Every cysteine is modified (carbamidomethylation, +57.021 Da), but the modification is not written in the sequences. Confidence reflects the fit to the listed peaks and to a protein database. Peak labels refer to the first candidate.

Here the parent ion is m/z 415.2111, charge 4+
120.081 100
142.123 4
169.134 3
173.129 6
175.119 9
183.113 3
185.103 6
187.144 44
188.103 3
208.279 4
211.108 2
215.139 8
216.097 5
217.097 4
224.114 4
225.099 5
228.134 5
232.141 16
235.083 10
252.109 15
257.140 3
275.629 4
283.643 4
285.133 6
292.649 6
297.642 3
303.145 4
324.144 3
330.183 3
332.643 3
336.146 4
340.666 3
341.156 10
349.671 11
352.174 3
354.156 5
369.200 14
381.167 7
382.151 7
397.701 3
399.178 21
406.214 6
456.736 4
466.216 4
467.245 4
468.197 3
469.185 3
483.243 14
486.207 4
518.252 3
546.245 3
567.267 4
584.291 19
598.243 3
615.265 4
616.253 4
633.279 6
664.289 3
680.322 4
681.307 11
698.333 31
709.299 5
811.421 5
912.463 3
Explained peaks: 175.119 y1 +R, 232.141 y2 +G, 369.200 y3 +H, 185.103 y3++, 483.243 y4 +N, 584.291 y5 +T, 292.649 y5++, 698.333 y6 +N, 349.671 y6++, 811.421 y7 +L, 406.214 y7++, 912.463 y8 +T, 456.736 y8++, 399.178 b3 +FNH, 546.245 b4 +F, 633.279 b5 +S, 352.174 y3-NH3, 466.216 y4-NH3, 567.267 y5-NH3, 283.643 y5-H2O++, 680.322 y6-H2O, 681.307 y6-NH3, 340.666 y6-H2O++, 341.156 y6-NH3++, 397.701 y7-NH3++, 381.167 b3-H2O, 382.151 b3-NH3, 615.265 b5-H2O, 616.253 b5-NH3, 518.252 a4, 187.144 int(LT-CO), 188.103 int(NT-CO), 215.139 int(LT), 216.097 int(NT), 224.114 int(NH-CO), 228.134 int(LN), 252.109 int(NH), 257.140 int(HF-CO), 285.133 int(HF), 486.207 int(NHFS), 120.081 imm(F)
Possible sequences:
- FNHFSLTLNTNHGR, probability 99%
Modified residues: none; Chemical formula: C73H108N24O21; Monoisotopic mass: 1656.8121 Da; Mass error: +1.9 ppm; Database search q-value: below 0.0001

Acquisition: Material from Felis catus was analysed. Tissue homogenized in 8 M urea, reduced (TCEP), alkylated (iodoacetamide), trypsin digested, C18 cleaned; nanoLC DDA on Q Exactive HF, mostly 4 h gradients, three replicate runs per tissue. Sample conditions: material: brain tissue; health: healthy. Digest: trypsin. Instrument: Q Exactive HF (fragmentation by HCD).